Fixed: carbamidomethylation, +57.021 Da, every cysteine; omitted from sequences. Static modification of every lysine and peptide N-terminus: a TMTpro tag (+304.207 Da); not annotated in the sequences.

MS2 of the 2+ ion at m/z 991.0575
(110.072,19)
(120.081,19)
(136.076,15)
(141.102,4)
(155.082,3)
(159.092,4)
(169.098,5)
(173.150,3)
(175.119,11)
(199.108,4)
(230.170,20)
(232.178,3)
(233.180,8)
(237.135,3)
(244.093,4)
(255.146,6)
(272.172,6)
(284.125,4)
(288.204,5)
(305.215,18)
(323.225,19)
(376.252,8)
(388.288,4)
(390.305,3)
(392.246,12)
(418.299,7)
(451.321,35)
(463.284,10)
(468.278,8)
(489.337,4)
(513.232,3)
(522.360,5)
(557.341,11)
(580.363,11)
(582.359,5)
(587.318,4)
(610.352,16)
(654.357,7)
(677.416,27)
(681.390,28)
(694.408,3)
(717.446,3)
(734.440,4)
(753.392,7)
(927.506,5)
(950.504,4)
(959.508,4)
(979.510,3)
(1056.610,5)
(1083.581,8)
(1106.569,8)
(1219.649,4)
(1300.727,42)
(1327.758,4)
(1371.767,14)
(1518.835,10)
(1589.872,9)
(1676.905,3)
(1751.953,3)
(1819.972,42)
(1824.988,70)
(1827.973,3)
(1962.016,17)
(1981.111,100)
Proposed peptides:
1. SAFAPFGTVLEATLPR | near certain, 99%
Mods: only the fixed ones; Molecular formula: C86[13C]7H146N20[15N]2O25; Monoisotopic mass: 1980.1005 Da; Error: -0.0 ppm; Backbone bonds with an ion: 9 of 15; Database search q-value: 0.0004; Measured neutral mass: 1980.100 Da; Order taken from the database: P5-F6, G7-T8, V9-E11, A12-L14
Fragment matches:
(110.072,19) = unknown
(120.081,19) = imm F
(136.076,15) = unknown
(141.102,4) = unknown
(155.082,3) = unknown
(159.092,4) = unknown
(169.098,5) = unknown
(173.150,3) = unknown
(175.119,11) = y1
(199.108,4) = unknown
(230.170,20) = unknown
(232.178,3) = unknown
(233.180,8) = unknown
(237.135,3) = unknown
(244.093,4) = unknown
(255.146,6) = y2-NH3
(272.172,6) = y2
(284.125,4) = unknown
(288.204,5) = unknown
(305.215,18) = intact tag
(323.225,19) = unknown
(376.252,8) = unknown
(388.288,4) = unknown
(390.305,3) = unknown
(392.246,12) = b1
(418.299,7) = unknown
(451.321,35) = unknown
(463.284,10) = b2
(468.278,8) = unknown
(489.337,4) = unknown
(513.232,3) = unknown
(522.360,5) = unknown
(557.341,11) = y5
(580.363,11) = unknown
(582.359,5) = a3
(587.318,4) = unknown
(610.352,16) = b3
(654.357,7) = unknown
(677.416,27) = unknown
(681.390,28) = b4
(694.408,3) = unknown
(717.446,3) = unknown
(734.440,4) = unknown
(753.392,7) = unknown
(927.506,5) = unknown
(950.504,4) = unknown
(959.508,4) = unknown
(979.510,3) = unknown
(1056.610,5) = y10
(1083.581,8) = b8
(1106.569,8) = unknown
(1219.649,4) = unknown
(1300.727,42) = y12
(1327.758,4) = unknown
(1371.767,14) = y13
(1518.835,10) = y14
(1589.872,9) = y15
(1676.905,3) = unknown
(1751.953,3) = unknown
(1819.972,42) = unknown
(1824.988,70) = unknown
(1827.973,3) = unknown
(1962.016,17) = unknown
(1981.111,100) = p

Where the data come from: Biological source: Python bivittatus. Sample conditions: material: heart ventricle tissue; mixed: pooled feeding timepoints (TMT multiplex). Protease used: trypsin. The mass spectrometer was Q Exactive HF-X. The peak lists were processed by MaxQuant, which moves fragments of known charge to their 1+ m/z.